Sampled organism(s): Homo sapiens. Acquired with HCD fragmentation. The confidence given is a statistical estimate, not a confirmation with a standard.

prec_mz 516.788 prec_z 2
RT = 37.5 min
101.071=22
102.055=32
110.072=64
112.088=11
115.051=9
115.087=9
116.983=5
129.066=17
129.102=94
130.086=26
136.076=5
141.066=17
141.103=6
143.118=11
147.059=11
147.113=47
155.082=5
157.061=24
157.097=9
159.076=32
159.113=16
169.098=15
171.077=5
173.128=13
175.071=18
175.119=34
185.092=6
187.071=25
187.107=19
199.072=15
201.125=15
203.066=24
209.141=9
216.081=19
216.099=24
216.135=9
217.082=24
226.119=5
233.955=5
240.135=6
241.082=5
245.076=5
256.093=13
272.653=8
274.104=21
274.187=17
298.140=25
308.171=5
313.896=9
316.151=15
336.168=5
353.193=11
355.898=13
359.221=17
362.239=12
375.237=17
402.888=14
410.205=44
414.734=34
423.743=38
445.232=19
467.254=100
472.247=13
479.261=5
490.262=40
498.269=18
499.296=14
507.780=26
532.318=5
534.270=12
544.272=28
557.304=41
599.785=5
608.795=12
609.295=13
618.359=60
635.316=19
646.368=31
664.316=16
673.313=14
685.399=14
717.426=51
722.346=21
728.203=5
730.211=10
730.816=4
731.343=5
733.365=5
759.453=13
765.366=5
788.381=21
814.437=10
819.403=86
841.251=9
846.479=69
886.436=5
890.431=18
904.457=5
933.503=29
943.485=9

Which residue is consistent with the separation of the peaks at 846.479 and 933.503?
For a gap of 87.024, the match is serine (S), with residue mass 87.032.

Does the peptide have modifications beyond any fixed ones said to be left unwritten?
No, there is none to report.

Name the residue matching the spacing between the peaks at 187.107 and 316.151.
The distance between the peaks is 129.044, which fits the residue mass of glutamate (E), 129.043.

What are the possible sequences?
VSEVKDTVR
Assignment confidence: 0.99

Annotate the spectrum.
y8 2+ at 467.254; y7 at 846.479; y5 at 618.359; y6 at 717.426; y4 at 490.262; y7 2+ at 423.743; y1 at 175.119; y7-H2O 2+ at 414.734; imm. E at 102.055; y8 at 933.503; parent-H2O 2+ at 507.780; b3-H2O at 298.140; b2 at 187.107; y3 at 375.237; y2 at 274.187; y6 2+ at 359.221; a2 at 159.113; b3 at 316.151; b2-H2O at 169.098; y4-H2O at 472.247; imm. R-NH3 at 112.088

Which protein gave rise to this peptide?
FH1/FH2 domain-containing protein 1 (FHOD1, Q9Y613), residues 847 to 855.